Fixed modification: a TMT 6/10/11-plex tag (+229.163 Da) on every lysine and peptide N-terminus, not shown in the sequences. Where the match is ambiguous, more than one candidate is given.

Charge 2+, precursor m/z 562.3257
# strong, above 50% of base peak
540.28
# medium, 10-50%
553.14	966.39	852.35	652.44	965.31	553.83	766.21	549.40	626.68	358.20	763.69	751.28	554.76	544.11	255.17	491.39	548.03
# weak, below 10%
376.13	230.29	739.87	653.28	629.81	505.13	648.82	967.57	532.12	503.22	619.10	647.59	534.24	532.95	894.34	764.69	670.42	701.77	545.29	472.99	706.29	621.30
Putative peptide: QFFVTPR [0.98]
PTMs: only the fixed ones | Elemental formula: C51[13C]4H83N12[15N]O12 | Calculated mass: 1122.6389 Da | Precursor error: -1.8 ppm | Matched intensity: 29% | Bond coverage: 5 of 6 | Protein match: Ubiquitin carboxyl-terminal hydrolase 10 (USP10, Q14694) | Residues: 20-26 | Protein's organism: Homo sapiens | Measured neutral mass: 1122.637 Da | Termini: one end was not made by the enzyme | Order taken from the database: P6-R7
Fragment annotation:
- b1, 358.20
- b2, 505.13
- precursor-H2O++, 553.14
- y5, 619.10
- b3, 652.44
- b3 M+1, 653.28
- b4, 751.28
- y6, 766.21
- b5, 852.35

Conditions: Sample source (organism): Homo sapiens. Conditions of this sample: strain: WM3918; material: melanoma cells; genotype: CRKL overexpression; extract: anti-V5 immunoprecipitation; multiplexed groups: V5-tagged CRKL bait (6 replicates) and untagged CRKL control (5 replicates). The peptides come from proteins digested with trypsin. Measured on Orbitrap Fusion Lumos (CID). Fragment tolerance: 0.5 m/z.